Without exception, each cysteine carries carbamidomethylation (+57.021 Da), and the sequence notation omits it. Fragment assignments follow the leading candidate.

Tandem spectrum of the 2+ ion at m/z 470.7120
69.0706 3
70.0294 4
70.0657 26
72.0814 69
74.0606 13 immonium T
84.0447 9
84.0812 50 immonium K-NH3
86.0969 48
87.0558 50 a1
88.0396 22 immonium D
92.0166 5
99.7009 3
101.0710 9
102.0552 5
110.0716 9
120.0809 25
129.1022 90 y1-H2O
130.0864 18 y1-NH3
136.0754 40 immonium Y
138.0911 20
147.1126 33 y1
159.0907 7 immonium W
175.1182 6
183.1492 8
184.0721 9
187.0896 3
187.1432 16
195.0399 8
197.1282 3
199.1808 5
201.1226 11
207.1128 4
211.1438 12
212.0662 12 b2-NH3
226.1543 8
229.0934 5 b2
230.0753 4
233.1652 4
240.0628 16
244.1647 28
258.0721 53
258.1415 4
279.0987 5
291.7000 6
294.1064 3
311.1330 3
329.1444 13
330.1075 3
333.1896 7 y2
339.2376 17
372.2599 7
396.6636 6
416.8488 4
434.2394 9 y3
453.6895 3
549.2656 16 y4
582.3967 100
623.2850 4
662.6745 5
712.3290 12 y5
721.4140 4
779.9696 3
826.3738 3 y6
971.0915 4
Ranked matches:
1. NNYDTWK, near certain, 99%
Mods: none
Calculated monoisotopic mass: 939.4086 Da
Source protein: cellulase (Fjoh_1022, A5FL64)
Order not fixed by the main ion series: none

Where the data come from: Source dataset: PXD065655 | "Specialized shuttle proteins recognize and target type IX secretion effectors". Species of origin: Flavobacterium johnsoniae. Recorded for this sample: strain: CJ1827 (streptomycin-resistant derivative of ATCC 17061); material: cell lysate; medium: Casitone Yeast Extract (CYE); extract: anti-GFP co-immunoprecipitation after DSSO cross-linking. Proteolytic enzyme: trypsin. Acquisition instrument: Q Exactive Plus. Multiply charged fragments may be listed at their singly charged m/z, since the data were charge-deconvoluted.